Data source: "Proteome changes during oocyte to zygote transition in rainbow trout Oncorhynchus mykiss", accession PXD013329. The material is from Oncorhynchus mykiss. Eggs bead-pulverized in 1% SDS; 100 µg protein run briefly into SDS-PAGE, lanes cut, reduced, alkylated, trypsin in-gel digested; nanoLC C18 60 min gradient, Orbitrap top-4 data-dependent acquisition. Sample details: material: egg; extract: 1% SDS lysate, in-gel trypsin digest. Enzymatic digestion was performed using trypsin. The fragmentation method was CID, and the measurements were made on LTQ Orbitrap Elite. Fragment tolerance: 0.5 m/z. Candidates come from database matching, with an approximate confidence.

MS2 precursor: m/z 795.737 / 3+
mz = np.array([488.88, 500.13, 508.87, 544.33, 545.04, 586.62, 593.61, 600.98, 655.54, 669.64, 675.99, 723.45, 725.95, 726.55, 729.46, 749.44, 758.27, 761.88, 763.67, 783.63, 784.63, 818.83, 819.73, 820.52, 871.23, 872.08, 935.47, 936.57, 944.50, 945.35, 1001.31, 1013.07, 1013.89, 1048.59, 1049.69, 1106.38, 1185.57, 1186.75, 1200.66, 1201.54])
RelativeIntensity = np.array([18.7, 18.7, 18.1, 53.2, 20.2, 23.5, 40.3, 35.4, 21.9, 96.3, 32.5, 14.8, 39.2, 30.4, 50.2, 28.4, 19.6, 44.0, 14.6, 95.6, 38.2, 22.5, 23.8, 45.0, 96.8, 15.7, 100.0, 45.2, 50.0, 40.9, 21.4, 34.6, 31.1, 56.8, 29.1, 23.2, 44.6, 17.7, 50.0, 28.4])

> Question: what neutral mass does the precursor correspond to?
2384.189 Da, found by subtracting 1.00728 from the m/z and multiplying the difference by 3.

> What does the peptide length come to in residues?
Length: 20 residues.

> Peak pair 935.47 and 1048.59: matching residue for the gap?
Delta = 113.12; match: leucine or isoleucine (L/I) (residue mass 113.08).

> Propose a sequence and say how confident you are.
RLSC[Carbamidomethyl]HFSQAIHLDAYSNPLR (prob. 0.99)

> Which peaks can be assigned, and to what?
b8++ (508.87) | b9++ (544.33) | y10++ (593.61) | b10++ (600.98) | b11++ (669.64) | b12++ (725.95) | y6 (749.44) | b13++ (783.63) | b14++ (818.83) | y7 (820.52) | y8 (935.47) | y8 isotope (936.57) | b17++ (1001.31) | y9 (1048.59) | b19++ or y19-H2O++ (1106.38) | y10 (1185.57) | y10 isotope (1186.75) | b10 (1200.66) | b10 isotope (1201.54)

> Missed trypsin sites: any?
Missed after R1; count 1.

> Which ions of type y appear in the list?
y6, y7, y8, y9 and y10.

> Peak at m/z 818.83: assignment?
m/z 818.83 is assigned as b14++, that is, the first 14 residues (RLSCHFSQAIHLDA), charge 2+.